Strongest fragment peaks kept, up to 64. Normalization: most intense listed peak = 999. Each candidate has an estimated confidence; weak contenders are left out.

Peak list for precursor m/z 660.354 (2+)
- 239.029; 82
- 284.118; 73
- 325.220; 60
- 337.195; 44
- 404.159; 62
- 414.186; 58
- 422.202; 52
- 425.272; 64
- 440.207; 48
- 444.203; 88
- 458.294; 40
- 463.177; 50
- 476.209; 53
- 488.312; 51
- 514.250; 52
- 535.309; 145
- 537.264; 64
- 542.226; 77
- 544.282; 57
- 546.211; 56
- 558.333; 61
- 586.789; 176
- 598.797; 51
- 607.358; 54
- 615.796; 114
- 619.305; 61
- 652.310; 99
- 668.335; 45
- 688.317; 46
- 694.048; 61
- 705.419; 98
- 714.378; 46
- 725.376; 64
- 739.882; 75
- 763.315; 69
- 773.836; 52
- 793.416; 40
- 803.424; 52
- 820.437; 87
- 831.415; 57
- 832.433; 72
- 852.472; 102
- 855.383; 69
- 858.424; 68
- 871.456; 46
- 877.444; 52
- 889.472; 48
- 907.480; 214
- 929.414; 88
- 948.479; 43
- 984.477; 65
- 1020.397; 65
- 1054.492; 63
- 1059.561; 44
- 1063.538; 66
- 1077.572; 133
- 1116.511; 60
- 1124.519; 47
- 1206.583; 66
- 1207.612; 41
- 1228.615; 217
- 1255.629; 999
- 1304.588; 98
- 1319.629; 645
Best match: LEGLSDVASISTK, fairly confident
Modified residues: none
From protein: StAR-related lipid transfer protein 4 (Stard4, Q99JV5)
Position in protein: 17-29
Protein's organism: Mus musculus
Measured neutral mass: 1318.693 Da
Order not fixed by the main ion series: L1-E2, G3-L4, S9-K13
Identified fragments:
535.309: y5
705.419: y7
820.437: y8
907.480: y9
1077.572: y11
714.378: b7
803.424: y8-17
889.472: y9-18
1059.561: y11-18

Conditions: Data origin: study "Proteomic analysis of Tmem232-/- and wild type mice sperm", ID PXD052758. The sample originates from Mus musculus. Proteins were subjected to digestion with trypsin. Instrument for these spectra: timsTOF Pro. Peaks come from MaxQuant's processed lists, in which most multiply charged fragments are given as 1+.